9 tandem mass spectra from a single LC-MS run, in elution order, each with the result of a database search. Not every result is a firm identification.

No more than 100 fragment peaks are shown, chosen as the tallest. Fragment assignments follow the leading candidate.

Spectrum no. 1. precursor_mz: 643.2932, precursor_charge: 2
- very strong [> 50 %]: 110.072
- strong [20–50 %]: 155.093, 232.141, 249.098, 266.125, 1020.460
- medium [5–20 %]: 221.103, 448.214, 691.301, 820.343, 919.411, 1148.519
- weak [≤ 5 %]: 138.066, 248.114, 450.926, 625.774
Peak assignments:
- 110.072: imm H
- 232.141: y(2)
- 248.114: b(2)-H2O
- 249.098: b(2)-NH3
- 266.125: b(2)
- 448.214: y(4)
- 691.301: y(6)
- 820.343: y(7)
- 919.411: y(8)
- 1020.460: y(9)
- 1148.519: y(10)
Putative peptide: HQTVEQN[Deamidated]TDGR, 0.80; HQTVEQ[Deamidated]NTDGR, 0.15

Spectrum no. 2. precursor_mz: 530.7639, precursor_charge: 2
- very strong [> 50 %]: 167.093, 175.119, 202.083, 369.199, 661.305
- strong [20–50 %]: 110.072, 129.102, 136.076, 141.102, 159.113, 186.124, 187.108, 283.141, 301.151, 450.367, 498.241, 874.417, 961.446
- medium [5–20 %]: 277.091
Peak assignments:
- 110.072: imm H
- 136.076: imm Y
- 159.113: a(2)
- 175.119: y(1)
- 187.108: b(2)
- 202.083: internal-SN
- 283.141: b(3)-H2O
- 301.151: b(3)
- 369.199: y(2)
- 498.241: y(3)
- 661.305: y(4)
- 874.417: y(6)
- 961.446: y(7)
Putative peptide: VSNVYEH[Carbamidomethyl]R, 0.75; another sequence or form, 0.25

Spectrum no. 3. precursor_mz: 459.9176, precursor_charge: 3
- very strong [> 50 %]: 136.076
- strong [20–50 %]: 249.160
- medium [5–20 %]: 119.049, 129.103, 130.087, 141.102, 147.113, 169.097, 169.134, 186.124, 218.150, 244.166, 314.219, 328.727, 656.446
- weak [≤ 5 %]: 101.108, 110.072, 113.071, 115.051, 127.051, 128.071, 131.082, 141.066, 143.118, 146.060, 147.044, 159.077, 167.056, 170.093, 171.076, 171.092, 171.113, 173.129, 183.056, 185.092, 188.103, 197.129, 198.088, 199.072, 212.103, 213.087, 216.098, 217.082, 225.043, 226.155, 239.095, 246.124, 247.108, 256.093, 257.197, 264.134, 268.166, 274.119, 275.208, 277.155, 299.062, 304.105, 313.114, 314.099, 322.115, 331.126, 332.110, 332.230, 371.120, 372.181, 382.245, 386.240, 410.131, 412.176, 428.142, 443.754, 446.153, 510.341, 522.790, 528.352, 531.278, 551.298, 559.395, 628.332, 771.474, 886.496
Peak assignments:
- 101.108: imm K
- 115.051: internal-GG
- 129.103: y(1)-H2O
- 130.087: y(1)-NH3
- 131.082: internal-GT-CO
- 136.076: imm Y
- 141.066: internal-GT-H2O
- 143.118: internal-LG-CO
- 147.113: y(1)
- 159.077: internal-GT
- 169.134: internal-PV-CO
- 171.113: internal-LG
- 185.092: internal-DP-CO
- 197.129: internal-PV
- 198.088: internal-GGT-H2O
- 199.072: internal-TD-H2O
- 213.087: internal-DP
- 216.098: internal-GGT
- 217.082: internal-TD
- 249.160: a(2)
- 277.155: b(2)
- 314.099: internal-TDD-H2O
- 314.219: y(2)-H2O
- 328.727: y(5)++
- 331.126: internal-GGTD
- 332.110: internal-TDD
- 332.230: y(2)
- 386.240: y(6)++
- 443.754: y(7)++
- 510.341: internal-PVKK[Carbamidomethyl]
- 522.790: y(9)++
- 551.298: y(10)++
- 559.395: y(4)
- 656.446: y(5)
- 771.474: y(6)
- 886.496: y(7)
Putative peptide: YLGGTDDPVKK[Carbamidomethyl]K, 0.40; YLGGTDDPVK[Carbamidomethyl]KK, 0.30; another sequence or form, 0.30

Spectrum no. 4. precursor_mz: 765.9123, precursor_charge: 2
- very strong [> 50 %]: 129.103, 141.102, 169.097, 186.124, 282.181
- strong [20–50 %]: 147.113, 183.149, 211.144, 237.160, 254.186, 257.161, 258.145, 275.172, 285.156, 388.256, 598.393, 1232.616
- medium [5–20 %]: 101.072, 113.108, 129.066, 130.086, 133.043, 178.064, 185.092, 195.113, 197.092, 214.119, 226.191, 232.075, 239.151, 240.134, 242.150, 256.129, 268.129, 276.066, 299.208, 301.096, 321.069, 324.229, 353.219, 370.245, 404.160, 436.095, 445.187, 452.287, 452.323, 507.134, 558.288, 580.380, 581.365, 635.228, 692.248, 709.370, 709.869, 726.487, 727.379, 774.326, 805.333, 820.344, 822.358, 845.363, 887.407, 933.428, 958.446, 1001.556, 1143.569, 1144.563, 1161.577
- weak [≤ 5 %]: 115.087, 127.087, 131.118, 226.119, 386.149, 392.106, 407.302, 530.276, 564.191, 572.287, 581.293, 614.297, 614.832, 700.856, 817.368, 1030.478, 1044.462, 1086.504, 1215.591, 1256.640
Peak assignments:
- 101.072: imm Q
- 129.103: y(1)-H2O
- 130.086: y(1)-NH3
- 133.043: imm C(cam)
- 147.113: y(1)
- 257.161: y(2)-H2O
- 258.145: y(2)-NH3
- 275.172: y(2)
- 282.181: b(2)-NH3
- 299.208: b(2)
- 324.229: internal-PLL
- 353.219: b(3)-NH3
- 370.245: b(3)
- 388.256: y(3)
- 392.106: internal-AC[Carbamidomethyl]C[Carbamidomethyl]
- 404.160: internal-C[Carbamidomethyl]DK
- 436.095: internal-C[Carbamidomethyl]C[Carbamidomethyl]D
- 452.287: internal-PLLQ
- 452.323: internal-KPLL
- 507.134: internal-AC[Carbamidomethyl]C[Carbamidomethyl]D
- 530.276: b(4)
- 564.191: internal-C[Carbamidomethyl]C[Carbamidomethyl]DK
- 572.287: b(9)++
- 581.293: y(9)++
- 581.365: y(5)-NH3
- 598.393: y(5)
- 700.856: y(11)-NH3++
- 709.370: y(11)++
- 709.869: y(11)++ 13C
- 726.487: y(6)
- 805.333: b(6)
- 933.428: b(7)
- 1030.478: b(8)
- 1143.569: b(9)
- 1144.563: b(9) 13C
- 1161.577: y(9)
- 1215.591: y(10)-NH3
- 1232.616: y(10)
- 1256.640: b(10)
Putative peptide: LK[Carbamidomethyl]AC[Carbamidomethyl]C[Carbamidomethyl]DKPLLQK, 0.60; [Carbamidomethyl]-LKAC[Carbamidomethyl]C[Carbamidomethyl]DKPLLQK, 0.10; another sequence or form, 0.30

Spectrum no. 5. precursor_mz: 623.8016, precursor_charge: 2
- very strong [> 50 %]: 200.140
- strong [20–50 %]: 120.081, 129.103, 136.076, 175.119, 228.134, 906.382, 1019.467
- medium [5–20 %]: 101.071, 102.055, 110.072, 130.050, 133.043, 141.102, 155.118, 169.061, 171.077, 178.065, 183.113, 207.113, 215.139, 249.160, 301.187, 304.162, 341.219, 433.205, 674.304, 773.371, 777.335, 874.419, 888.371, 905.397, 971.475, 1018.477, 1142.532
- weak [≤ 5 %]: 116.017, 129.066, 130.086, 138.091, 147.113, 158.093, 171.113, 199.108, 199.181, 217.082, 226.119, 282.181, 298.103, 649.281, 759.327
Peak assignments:
- 101.071: imm Q
- 102.055: imm E
- 158.093: y(1)-NH3
- 175.119: y(1)
- 200.140: a(2)
- 217.082: internal-TN[Deamidated]
- 228.134: b(2)
- 304.162: y(2)
- 341.219: b(3)
- 433.205: y(3)
- 649.281: y(5)
- 759.327: y(6)-H2O
- 777.335: y(6)
- 888.371: y(7)-H2O
- 906.382: y(7)
- 1019.467: y(8)
Putative peptide: NLIEQTN[Deamidated]EER, 0.95

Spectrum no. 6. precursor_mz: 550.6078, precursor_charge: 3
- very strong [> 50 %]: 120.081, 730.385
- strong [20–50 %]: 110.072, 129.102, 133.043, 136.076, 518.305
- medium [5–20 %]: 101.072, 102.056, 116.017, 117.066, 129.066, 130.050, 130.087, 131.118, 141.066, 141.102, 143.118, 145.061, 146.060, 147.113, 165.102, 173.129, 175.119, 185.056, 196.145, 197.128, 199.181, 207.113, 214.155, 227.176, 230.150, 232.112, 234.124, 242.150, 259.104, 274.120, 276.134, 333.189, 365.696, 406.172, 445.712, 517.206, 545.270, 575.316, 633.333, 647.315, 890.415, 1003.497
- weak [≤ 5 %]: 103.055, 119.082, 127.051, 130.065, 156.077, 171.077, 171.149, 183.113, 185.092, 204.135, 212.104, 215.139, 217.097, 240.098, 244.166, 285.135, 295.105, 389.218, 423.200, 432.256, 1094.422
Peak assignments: no assignments
Putative peptide: no reliable match

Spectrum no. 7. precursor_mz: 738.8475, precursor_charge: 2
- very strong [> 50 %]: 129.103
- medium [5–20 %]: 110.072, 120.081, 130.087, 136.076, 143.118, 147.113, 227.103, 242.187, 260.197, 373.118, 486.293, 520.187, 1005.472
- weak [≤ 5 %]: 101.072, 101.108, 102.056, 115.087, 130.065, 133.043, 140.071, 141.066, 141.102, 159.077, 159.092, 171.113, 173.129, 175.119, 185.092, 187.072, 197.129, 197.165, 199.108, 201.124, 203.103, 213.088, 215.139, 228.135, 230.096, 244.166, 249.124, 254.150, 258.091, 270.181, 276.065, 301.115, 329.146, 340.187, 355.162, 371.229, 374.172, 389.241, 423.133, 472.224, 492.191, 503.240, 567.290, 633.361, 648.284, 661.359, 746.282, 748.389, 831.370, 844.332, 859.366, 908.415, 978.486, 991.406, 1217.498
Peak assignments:
- 101.108: imm K
- 102.056: imm E
- 120.081: imm F
- 129.103: y(1)-H2O
- 130.087: y(1)-NH3
- 133.043: imm C(cam)
- 147.113: y(1)
- 242.187: y(2)-H2O
- 260.197: y(2)
- 340.187: internal-PEI
- 371.229: y(3)-H2O
- 373.118: internal-PC[Carbamidomethyl]D
- 374.172: internal-FPE
- 389.241: y(3)
- 423.133: internal-C[Carbamidomethyl]DF
- 472.224: b(4)
- 486.293: y(4)
- 503.240: y(8)++
- 520.187: internal-PC[Carbamidomethyl]DF
- 567.290: y(9)++
- 633.361: y(5)
- 746.282: internal-PC[Carbamidomethyl]DFPE
- 748.389: y(6)
- 844.332: b(7)
- 908.415: y(7)
- 991.406: b(8)
- 1005.472: y(8)
- 1217.498: b(10)
Putative peptide: C[Pyro-carbamidomethyl]SLKPC[Carbamidomethyl]DFPEIK, 0.70; another sequence or form, 0.30

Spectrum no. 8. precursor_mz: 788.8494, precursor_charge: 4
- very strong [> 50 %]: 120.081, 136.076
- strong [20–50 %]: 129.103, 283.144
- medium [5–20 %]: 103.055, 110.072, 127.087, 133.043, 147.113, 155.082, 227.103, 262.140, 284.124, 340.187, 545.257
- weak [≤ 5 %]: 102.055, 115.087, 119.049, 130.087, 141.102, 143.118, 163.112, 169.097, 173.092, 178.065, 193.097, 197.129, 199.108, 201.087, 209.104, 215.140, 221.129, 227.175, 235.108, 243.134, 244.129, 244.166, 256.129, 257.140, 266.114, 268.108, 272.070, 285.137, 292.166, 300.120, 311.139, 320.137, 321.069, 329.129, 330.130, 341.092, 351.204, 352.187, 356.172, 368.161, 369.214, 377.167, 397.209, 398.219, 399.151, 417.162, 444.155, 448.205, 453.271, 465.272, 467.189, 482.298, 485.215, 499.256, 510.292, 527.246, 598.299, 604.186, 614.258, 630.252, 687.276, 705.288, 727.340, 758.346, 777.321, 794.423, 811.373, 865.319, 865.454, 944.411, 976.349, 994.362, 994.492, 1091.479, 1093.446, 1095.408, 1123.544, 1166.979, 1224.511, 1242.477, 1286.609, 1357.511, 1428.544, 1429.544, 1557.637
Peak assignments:
- 102.055: imm E
- 110.072: imm H
- 120.081: imm F
- 127.087: internal-GP-CO
- 129.103: y(1)-H2O
- 130.087: y(1)-NH3
- 133.043: imm C(cam)
- 136.076: imm Y
- 141.102: internal-PA-CO
- 147.113: y(1)
- 155.082: internal-GP
- 169.097: internal-PA
- 173.092: internal-AE-CO
- 199.108: internal-PE-CO
- 201.087: internal-AE
- 209.104: internal-HA
- 215.140: internal-EL-CO
- 227.103: internal-PE
- 227.175: internal-LL
- 243.134: internal-EL
- 244.129: y(2)-H2O
- 257.140: internal-FH-CO
- 262.140: y(2)
- 266.114: internal-GPE-H2O
- 283.144: a(2)
- 284.124: internal-GPE
- 285.137: internal-FH
- 292.166: internal-YK
- 311.139: b(2)
- 321.069: internal-C[Carbamidomethyl]C[Carbamidomethyl]
- 329.129: internal-C[Carbamidomethyl]PA
- 330.130: internal-AEE
- 340.187: internal-PEL
- 356.172: internal-FHA
- 368.161: b(3)
- 377.167: y(3)
- 397.209: internal-GPEL
- 398.219: internal-LFH
- 399.151: internal-PADD
- 444.155: internal-C[Carbamidomethyl]PAD
- 448.205: y(4)
- 453.271: internal-PELL
- 467.189: internal-HAEE
- 485.215: internal-FHAE
- 527.246: y(5)-H2O
- 545.257: y(5)
- 687.276: y(6)-H2O
- 705.288: y(6)
- 865.319: y(7)
- 976.349: y(8)-H2O
- 994.362: y(8)
- 1093.446: y(18)++
- 1095.408: y(9)
- 1166.979: y(19)++
- 1242.477: y(10)
- 1357.511: y(11)
- 1428.544: y(12)
- 1429.544: y(12) 13C
Putative peptide: FYGPELLFHAEEYKADFTEC[Carbamidomethyl]C[Carbamidomethyl]PADDK, 0.99

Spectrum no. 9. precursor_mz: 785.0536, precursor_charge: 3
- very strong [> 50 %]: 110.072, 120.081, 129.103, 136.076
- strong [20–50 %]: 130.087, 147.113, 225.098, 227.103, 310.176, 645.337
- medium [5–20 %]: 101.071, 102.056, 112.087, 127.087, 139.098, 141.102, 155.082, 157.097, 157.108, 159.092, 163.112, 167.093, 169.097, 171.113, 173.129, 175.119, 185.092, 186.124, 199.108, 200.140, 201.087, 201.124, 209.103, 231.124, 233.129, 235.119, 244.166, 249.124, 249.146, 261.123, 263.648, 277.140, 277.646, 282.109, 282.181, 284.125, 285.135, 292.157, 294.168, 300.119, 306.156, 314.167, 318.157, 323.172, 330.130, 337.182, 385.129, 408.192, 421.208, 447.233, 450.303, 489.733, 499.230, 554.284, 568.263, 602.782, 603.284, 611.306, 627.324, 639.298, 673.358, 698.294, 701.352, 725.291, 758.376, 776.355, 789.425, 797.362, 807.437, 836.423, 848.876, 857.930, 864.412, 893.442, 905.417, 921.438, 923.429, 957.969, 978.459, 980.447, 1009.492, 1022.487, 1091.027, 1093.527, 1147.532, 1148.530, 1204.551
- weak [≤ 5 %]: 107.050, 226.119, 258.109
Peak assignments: no assignments
Putative peptide: no confident match

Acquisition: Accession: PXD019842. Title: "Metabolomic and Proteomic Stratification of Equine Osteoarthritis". Taxonomy: Equus caballus. Recorded for this sample: material: synovial fluid; extract: native (no depletion). Peptides were produced with trypsin as the protease. Instrument = Q Exactive.